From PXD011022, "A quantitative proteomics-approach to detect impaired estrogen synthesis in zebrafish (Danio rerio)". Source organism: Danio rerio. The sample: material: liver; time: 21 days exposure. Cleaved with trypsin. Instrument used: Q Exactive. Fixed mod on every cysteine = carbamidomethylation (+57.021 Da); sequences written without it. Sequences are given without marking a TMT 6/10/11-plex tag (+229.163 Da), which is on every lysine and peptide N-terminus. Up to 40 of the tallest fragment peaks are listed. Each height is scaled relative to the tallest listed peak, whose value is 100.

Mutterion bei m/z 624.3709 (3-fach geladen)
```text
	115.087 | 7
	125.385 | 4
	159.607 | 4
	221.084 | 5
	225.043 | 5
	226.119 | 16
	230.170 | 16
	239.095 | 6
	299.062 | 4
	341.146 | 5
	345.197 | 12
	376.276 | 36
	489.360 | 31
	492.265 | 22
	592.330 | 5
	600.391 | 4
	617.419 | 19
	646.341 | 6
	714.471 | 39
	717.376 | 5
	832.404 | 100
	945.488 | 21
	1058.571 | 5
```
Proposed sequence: DFPGADIIVPQIK (99%)
Formula: C82[13C]8H145N17[15N]2O23; Precursor error: -3.3 ppm; Matched intensity: 89%; Source protein: Aminomethyltransferase (amt, Q5XJA4); Organism: Danio rerio
Fragment assignments: 226.12 PQ internal, 230.17 intact tag, 341.15 PGAD internal, 345.20 b1, 376.28 y1, 489.36 y2, 492.27 b2, 600.39 y3-NH3, 617.42 y3, 646.34 b4, 714.47 y4, 717.38 b5, 832.40 b6, 945.49 b7, 1058.57 b8